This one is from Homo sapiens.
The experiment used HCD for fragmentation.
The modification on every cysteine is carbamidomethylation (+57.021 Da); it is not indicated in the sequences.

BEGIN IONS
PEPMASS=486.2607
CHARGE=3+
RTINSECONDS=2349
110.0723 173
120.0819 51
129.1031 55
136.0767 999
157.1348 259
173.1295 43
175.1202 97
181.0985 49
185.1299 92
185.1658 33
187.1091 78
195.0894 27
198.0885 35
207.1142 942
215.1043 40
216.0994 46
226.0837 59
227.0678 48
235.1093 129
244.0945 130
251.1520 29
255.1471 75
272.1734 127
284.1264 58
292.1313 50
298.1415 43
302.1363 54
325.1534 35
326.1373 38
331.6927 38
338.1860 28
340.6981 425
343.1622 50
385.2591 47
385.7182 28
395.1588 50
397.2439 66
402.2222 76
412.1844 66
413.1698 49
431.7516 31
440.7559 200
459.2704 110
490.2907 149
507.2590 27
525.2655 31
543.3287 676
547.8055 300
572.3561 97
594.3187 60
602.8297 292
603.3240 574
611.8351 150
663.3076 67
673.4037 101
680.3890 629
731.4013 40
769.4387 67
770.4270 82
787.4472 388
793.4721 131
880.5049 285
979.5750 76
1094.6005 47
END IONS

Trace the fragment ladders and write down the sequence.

A neutral mass of 1455.760 Da follows from the precursor at m/z 486.2607 with charge 3+.

y series | from C-terminus | start H2O + H+ (19.018):
y1 175.1202: +156.1024 = R
y2 272.1734: +97.0532 = P
y3 385.2591: +113.0857 = L/I
y5 543.3287: +158.0696 = possibly A + S, or G + T (order not shown)
y6 680.3890: +137.0603 = H
y7 793.4721: +113.0831 = L/I
y8 880.5049: +87.0328 = S
y9 979.5750: +99.0701 = V
y10 1094.6005: +115.0255 = D
How far from the last y ion to MH+? 362.17 = an unassigned stretch

What the steps support is [362.17]DVSLH[158.0696]LPR; they leave the rest open. Any L could be I.

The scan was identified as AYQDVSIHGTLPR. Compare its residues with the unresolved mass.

362.17 Da is AYQ, whose residues add up to 362.159.
158.0696 Da is GT, whose residues add up to 158.069.
Its calculated mass is 1455.747 Da, and the precursor gives 1455.760.

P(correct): 99%
Assigned peaks:
175.1202 → y(1)
272.1734 → y(2)
385.2591 → y(3)
543.3287 → y(5)
680.3890 → y(6)
340.6981 → y(6)++
793.4721 → y(7)
397.2439 → y(7)++
880.5049 → y(8)
440.7559 → y(8)++
979.5750 → y(9)
490.2907 → y(9)++
1094.6005 → y(10)
547.8055 → y(10)++
611.8351 → y(11)++
235.1093 → b(2)
255.1471 → y(2)-NH3
331.6927 → y(6)-H2O++
431.7516 → y(8)-H2O++
602.8297 → y(11)-H2O++
603.3240 → y(11)-NH3++
207.1142 → a(2)
187.1091 → internal VS
195.0894 → internal HG
215.1043 → internal DV
216.0994 → internal QD-CO
244.0945 → internal QD
251.1520 → internal IH
284.1264 → internal DVS-H2O
292.1313 → internal YQ
302.1363 → internal DVS
338.1860 → internal SIH
343.1622 → internal QDV
110.0723 → Imm-H
136.0767 → Imm-Y